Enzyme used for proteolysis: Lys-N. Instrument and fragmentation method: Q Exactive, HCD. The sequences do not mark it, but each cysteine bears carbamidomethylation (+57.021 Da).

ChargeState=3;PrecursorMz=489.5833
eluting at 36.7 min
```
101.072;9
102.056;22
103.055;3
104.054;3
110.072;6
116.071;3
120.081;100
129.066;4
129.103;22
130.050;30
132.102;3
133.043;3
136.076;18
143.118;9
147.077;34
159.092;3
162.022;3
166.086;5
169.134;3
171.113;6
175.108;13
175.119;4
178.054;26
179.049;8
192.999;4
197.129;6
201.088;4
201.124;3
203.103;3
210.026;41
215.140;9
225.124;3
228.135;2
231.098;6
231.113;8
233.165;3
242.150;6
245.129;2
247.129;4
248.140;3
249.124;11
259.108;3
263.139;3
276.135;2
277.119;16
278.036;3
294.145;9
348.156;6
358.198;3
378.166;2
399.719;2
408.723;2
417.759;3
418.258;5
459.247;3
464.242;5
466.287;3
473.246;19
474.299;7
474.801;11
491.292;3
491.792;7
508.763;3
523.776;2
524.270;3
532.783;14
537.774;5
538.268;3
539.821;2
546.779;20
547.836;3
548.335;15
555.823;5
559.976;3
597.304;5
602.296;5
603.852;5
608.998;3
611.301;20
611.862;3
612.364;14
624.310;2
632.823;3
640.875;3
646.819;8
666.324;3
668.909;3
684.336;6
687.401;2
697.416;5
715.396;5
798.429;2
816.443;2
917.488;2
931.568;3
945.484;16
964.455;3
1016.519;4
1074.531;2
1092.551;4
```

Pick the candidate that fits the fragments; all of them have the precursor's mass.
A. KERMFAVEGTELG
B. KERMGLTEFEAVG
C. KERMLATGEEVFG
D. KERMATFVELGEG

B
Matching the b and y ions to the spectrum gives 0 for A, 11 for B, 2 for C and 2 for D.

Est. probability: 99%
Peaks accounted for: y(2) = 175.108 | b(6) = 715.396 | b(6)^2 = 358.198 | b(7) = 816.443 | b(7)^2 = 408.723 | b(8) = 945.484 | b(8)^2 = 473.246 | b(9) = 1092.551 | b(9)^2 = 546.779 | b(10)^2 = 611.301 | b(11)^2 = 646.819 | y(3)-18 = 228.135 | b(7)-18 = 798.429 | b(7)-18^2 = 399.719 | b(8)-18^2 = 464.242 | b(9)-18 = 1074.531 | b(9)-18^2 = 537.774 | b(9)-17^2 = 538.268 | a(6) = 687.401 | a(8) = 917.488 | int. FEA = 348.156 | int. TEF = 378.166 | imm. E = 102.056 | imm. M = 104.054 | imm. F = 120.081